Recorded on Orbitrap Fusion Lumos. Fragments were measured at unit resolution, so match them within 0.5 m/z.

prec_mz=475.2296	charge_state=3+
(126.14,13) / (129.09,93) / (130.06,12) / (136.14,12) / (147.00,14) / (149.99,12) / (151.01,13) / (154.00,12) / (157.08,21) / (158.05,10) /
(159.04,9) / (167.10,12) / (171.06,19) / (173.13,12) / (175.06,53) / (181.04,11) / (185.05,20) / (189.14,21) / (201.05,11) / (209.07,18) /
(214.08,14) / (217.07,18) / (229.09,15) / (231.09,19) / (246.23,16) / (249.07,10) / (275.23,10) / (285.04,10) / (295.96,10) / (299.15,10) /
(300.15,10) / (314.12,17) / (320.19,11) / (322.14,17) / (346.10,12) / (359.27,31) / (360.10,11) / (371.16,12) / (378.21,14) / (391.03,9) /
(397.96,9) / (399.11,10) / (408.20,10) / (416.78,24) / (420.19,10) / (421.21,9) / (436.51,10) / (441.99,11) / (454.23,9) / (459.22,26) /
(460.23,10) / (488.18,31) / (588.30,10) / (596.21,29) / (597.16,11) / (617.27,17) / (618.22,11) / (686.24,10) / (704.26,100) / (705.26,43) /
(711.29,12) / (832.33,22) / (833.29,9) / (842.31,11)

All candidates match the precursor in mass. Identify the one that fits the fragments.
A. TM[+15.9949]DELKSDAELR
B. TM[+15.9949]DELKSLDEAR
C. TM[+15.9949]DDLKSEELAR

Choice C (TM[+15.9949]DDLKSEELAR).

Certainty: 99%
Explained peaks:
  157.08 y1-H2O
  175.06 y1
  229.09 y2-NH3
  246.23 y2
  249.07 b2
  346.10 b3-H2O
  359.27 y3
  360.10 y3 iso1
  416.78 y7++
  488.18 y4
  588.30 y10++
  617.27 y5
  704.26 y6
  705.26 y6 iso1
  832.33 y7
  833.29 y7 iso1